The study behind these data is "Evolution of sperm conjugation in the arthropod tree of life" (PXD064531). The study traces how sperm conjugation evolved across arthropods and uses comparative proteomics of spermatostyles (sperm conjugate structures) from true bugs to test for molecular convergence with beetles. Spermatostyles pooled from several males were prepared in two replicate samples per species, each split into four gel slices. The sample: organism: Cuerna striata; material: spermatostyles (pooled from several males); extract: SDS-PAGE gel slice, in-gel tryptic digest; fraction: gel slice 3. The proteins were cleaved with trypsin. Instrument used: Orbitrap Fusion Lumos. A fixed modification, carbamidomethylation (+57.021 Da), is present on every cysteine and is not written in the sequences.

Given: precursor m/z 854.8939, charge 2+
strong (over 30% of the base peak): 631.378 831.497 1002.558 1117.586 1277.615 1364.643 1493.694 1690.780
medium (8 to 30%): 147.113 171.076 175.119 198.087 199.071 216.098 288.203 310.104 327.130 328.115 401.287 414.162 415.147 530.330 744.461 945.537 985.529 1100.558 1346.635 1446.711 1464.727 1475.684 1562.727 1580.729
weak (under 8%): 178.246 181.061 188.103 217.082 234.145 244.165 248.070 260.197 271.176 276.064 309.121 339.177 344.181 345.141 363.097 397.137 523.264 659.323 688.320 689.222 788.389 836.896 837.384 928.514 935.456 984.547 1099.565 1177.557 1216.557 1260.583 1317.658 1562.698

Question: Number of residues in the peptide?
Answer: A total of 15 residues.

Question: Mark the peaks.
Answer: 175.119 y1+, 288.203 y2+, 401.287 y3+, 530.330 y4+, 631.378 y5+, 744.461 y6+, 831.497 y7+, 945.537 y8+, 1002.558 y9+, 1117.586 y10+, 1277.615 y11+, 1364.643 y12+, 1493.694 y13+, 1580.729 y14+, 216.098 b2+, 345.141 b3+, 271.176 y2-NH3+, 928.514 y8-NH3+, 984.547 y9-H2O+, 985.529 y9-NH3+, 1099.565 y10-H2O+, 1100.558 y10-NH3+, 1260.583 y11-NH3+, 1346.635 y12-H2O+, 1475.684 y13-H2O+, 198.087 b2-H2O+, 199.071 b2-NH3+, 327.130 b3-H2O+, 328.115 b3-NH3+, 414.162 b4-H2O+, 415.147 b4-NH3+, 689.222 b6-H2O+, 188.103 a2+, 217.082 int(SE), 248.070 int(SC), 276.064 int(CN[+0.9840]), 344.181 int(ITE), 363.097 int(SCN[+0.9840])

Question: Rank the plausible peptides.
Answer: QSESCN[+0.9840]GNSITELIR
Reliability: very high, 99%

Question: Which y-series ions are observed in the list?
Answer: y1, y2, y3, y4, y5, y6, y7, y8, y9, y10, y11, y12, y13 and y14.

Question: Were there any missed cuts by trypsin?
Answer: No missed cleavages.

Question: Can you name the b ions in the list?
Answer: b2 and b3.

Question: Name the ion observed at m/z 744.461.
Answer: m/z 744.461: y6+, the last 6 residues (ITELIR), charge 1+.